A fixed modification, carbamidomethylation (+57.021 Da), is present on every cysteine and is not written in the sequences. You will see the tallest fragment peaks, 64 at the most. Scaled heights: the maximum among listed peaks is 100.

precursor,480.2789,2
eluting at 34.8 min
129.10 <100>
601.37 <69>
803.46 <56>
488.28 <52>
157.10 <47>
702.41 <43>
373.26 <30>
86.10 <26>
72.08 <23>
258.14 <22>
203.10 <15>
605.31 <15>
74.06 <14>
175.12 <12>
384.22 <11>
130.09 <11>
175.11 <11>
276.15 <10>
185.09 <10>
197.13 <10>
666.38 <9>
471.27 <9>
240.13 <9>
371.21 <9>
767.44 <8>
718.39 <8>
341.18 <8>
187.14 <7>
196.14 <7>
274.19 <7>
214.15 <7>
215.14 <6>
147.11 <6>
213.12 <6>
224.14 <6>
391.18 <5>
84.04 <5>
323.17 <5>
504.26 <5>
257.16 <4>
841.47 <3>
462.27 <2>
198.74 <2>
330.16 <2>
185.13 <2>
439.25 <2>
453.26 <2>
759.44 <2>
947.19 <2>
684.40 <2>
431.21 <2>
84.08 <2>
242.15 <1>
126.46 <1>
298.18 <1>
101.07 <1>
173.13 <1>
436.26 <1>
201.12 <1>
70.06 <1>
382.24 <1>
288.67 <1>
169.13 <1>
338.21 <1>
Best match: GVTTLDVVR 0.99
PTMs: none | Mass error: -1.6 ppm | Matched intensity: 78% | Backbone bonds with an ion: 7 of 8 | Observed mass: 958.543 Da | Cleavage: one end was not made by the enzyme | Residues the ladder does not order: G1-V2
Peak labels:
72.08	immonium V
74.06	immonium T
86.10	immonium L/I
129.10	a2
157.10	b2
173.13	int. VT-CO
175.11	int. TT-CO
175.12	y1
185.09	int. TT-H2O
187.14	int. TL-CO
197.13	int. TL-H2O
201.12	int. VT
203.10	int. TT
215.14	int. TL
240.13	b3-H2O
257.16	y2-NH3
258.14	b3
274.19	y2
330.16	int. TLD
341.18	b4-H2O
373.26	y3
431.21	int. TTLD
488.28	y4
601.37	y5
684.40	y6-H2O
702.41	y6
767.44	b8-H2O
803.46	y7

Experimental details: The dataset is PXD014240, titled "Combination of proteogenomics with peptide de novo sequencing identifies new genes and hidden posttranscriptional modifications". Sample organism: Sordaria macrospora. The digest was prepared with trypsin.